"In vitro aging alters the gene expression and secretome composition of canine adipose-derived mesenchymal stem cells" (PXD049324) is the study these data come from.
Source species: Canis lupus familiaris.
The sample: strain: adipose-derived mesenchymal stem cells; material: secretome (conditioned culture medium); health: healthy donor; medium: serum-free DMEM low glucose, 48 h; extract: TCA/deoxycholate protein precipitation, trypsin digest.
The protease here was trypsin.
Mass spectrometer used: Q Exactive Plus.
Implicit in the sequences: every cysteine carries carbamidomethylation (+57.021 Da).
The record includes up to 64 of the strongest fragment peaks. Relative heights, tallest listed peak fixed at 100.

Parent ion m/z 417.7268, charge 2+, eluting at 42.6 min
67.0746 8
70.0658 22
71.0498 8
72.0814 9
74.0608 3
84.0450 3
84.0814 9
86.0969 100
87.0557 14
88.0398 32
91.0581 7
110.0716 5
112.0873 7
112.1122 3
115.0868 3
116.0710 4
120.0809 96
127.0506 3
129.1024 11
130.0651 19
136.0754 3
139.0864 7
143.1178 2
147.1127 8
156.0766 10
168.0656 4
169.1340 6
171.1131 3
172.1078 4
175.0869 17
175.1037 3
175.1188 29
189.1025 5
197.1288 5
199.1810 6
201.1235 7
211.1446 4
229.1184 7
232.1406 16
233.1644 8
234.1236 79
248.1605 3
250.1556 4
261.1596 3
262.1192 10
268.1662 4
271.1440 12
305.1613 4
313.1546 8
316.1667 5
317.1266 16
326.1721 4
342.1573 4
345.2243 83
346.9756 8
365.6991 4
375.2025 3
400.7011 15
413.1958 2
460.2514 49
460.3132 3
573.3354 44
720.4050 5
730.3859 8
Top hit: NFLDIGR
Certainty: 0.99
Mods: none
Calculated mass: 833.4396 Da
Mass error: -0.6 ppm
Backbone bonds with an ion: 6 of 6
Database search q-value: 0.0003
Taxon: Canis lupus
Residues the ladder does not order: none
Annotation: 86.10 (immonium L/I), 120.08 (immonium F), 345.22 (y_3), 234.12 (a_2), 460.25 (y_4), 573.34 (y_5), 88.04 (immonium D), 175.12 (y_1), 232.14 (y_2), 87.06 (a_1), 262.12 (b_2), 233.16 (internal FL-28), 201.12 (internal LD-28), 229.12 (internal LD), 112.09 (immonium R-17), 720.41 (y_6), 375.20 (b_3), 171.11 (internal IG), 261.16 (internal FL), 143.12 (internal IG-28)